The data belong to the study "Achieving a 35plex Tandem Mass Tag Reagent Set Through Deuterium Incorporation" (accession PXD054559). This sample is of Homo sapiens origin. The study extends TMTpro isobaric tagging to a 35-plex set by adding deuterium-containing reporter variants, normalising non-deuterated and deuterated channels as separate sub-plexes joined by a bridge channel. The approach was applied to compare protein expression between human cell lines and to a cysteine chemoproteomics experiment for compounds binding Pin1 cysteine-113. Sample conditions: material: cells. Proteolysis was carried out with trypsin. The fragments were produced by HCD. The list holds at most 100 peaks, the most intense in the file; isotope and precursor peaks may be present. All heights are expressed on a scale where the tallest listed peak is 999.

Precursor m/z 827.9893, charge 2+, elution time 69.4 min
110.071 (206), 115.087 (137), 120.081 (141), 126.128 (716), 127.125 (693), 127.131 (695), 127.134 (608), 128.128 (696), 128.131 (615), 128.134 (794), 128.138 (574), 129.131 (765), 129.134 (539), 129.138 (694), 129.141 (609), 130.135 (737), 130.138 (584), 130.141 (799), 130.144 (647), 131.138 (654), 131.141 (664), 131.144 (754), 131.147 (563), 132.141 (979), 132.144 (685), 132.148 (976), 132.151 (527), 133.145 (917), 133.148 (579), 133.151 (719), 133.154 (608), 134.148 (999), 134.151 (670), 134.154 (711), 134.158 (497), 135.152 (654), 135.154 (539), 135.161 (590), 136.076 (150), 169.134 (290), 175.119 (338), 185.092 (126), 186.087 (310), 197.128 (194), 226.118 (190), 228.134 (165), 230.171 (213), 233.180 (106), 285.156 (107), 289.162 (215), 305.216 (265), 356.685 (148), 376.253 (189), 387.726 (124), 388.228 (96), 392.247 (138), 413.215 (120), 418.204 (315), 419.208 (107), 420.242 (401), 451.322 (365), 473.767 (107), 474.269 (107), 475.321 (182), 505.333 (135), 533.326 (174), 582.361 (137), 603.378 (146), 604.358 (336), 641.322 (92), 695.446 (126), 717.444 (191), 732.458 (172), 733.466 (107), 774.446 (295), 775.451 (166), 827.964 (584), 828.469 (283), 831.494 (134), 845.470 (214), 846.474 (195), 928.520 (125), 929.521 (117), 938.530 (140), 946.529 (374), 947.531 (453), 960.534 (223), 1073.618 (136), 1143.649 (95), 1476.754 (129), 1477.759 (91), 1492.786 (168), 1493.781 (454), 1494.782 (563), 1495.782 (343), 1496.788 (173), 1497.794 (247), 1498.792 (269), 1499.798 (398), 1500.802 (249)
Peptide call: [+304.2071]-DIAINELMK[+304.2071], firm, 99%
Modified residues: a TMTpro tag on the N-terminus and a TMTpro tag on K9
Explained intensity: 71%
Backbone bonds with an ion: 8 of 8
Neutral mass: 1653.964 Da
Cleavage: one end was not made by the enzyme
Annotated peaks: 126.128 tag reporter | 127.125 tag reporter | 127.131 tag reporter | 127.134 tag reporter | 128.128 tag reporter | 128.131 tag reporter | 128.134 tag reporter | 128.138 tag reporter | 129.131 tag reporter | 129.134 tag reporter | 129.138 tag reporter | 129.141 tag reporter | 130.135 tag reporter | 130.138 tag reporter | 130.141 tag reporter | 130.144 tag reporter | 131.138 tag reporter | 131.141 tag reporter | 131.144 tag reporter | 131.147 tag reporter | 132.141 tag reporter | 132.144 tag reporter | 132.148 tag reporter | 132.151 tag reporter | 133.145 tag reporter | 133.148 tag reporter | 133.151 tag reporter | 133.154 tag reporter | 134.148 tag reporter | 134.151 tag reporter | 134.154 tag reporter | 134.158 tag reporter | 135.152 tag reporter | 135.154 tag reporter | 135.161 tag reporter | 305.216 tag ion | 392.247 a1 | 420.242 b1 | 451.322 y1 | 505.333 a2 | 533.326 b2 | 582.361 y2 | 604.358 b3 | 695.446 y3 | 717.444 b4 | 831.494 b5 | 938.530 y5 | 960.534 b6 | 1073.618 b7